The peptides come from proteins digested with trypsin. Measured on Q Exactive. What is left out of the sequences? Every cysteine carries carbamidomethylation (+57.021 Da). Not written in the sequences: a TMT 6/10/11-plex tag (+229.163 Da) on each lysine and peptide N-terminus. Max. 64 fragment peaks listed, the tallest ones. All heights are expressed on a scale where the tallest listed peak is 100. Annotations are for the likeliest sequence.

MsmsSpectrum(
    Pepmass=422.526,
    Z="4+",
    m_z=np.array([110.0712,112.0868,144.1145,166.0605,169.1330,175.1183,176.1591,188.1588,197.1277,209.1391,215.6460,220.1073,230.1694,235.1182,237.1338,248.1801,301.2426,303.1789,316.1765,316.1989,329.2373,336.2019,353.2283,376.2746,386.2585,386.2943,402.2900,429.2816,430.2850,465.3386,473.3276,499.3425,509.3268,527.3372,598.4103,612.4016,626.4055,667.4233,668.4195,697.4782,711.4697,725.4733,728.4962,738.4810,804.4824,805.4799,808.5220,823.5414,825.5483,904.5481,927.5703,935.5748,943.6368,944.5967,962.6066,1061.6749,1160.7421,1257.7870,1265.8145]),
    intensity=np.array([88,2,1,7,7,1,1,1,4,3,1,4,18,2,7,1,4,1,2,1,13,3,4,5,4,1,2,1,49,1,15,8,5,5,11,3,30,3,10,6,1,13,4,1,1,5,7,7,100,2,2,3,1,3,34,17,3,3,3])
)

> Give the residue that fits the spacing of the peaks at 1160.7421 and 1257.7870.
Here the gap is 97.0449, a match for proline (P) with its residue mass of 97.0528.

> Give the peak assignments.
376.2746 = y1; 473.3276 = y2; 728.4962 = y4; 825.5483 = y5; 962.6066 = y6; 1061.6749 = y7; 1160.7421 = y8; 1257.7870 = y9; 329.2373 = b1; 430.2850 = b2; 527.3372 = b3; 626.4055 = b4; 725.4733 = b5; 612.4016 = y3-NH3; 711.4697 = y4-NH3; 808.5220 = y5-NH3; 509.3268 = b3-H2O; 301.2426 = a1; 402.2900 = a2; 499.3425 = a3; 598.4103 = a4; 697.4782 = a5; 169.1330 = PV-CO internal; 197.1277 = PV internal; 209.1391 = VH-CO internal; 235.1182 = HP internal; 237.1338 = VH internal; 336.2019 = VVH internal; 353.2283 = PVR internal; 110.0712 = imm(H); 112.0868 = imm(R-NH3); 230.1694 = cleaved tag

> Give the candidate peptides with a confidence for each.
VTPVVHPVRPK 99%

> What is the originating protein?
Uncharacterized protein (NEMVEDRAFT_v1g246930, A7SRF9), residues 58 to 68.

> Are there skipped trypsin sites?
Missed cleavages: none.

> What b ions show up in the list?
b1, b2, b3, b4 and b5.